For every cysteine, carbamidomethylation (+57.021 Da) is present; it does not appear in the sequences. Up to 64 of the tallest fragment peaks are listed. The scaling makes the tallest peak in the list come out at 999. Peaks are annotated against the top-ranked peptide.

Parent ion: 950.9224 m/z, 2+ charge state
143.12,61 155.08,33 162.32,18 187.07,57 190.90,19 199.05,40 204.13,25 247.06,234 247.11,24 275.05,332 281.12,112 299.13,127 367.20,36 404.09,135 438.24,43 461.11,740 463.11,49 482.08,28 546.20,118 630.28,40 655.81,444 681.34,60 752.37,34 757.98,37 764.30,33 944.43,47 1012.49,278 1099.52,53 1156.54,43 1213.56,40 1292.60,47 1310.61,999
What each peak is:
mz,ion
204.13,y2
367.20,y3
438.24,y4
681.34,y6
752.37,y7
1012.49,y9
1099.52,y10
1156.54,y11
1213.56,y12
1310.61,y13
655.81,y13^2
1292.60,y13-H2O
155.08,internal PG
187.07,internal EG
299.13,internal PGGS
Peptide call: CMEGIPGGSPYAGWAYGK (0.99)
Modified residues: only the fixed ones
Molecular formula: C85H121N21O25S2
Calculated mass: 1899.8284 Da
Error: +1.0 ppm
Source protein: Erythroid transcription factor (GATA1, P15976)
Species: Homo sapiens
Precursor neutral mass: 1899.830 Da
Order not fixed by the main ion series: C1-I5, P10-Y11, G13-W14, G17-K18

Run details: Organism(s): Homo sapiens. The sample: strain: K562; treatment: none (nuclear proteome); extract: nuclear extract, FASP digest; method: label-free, SAX fractionation; fraction: SAX pH 5. Dissociation method: HCD.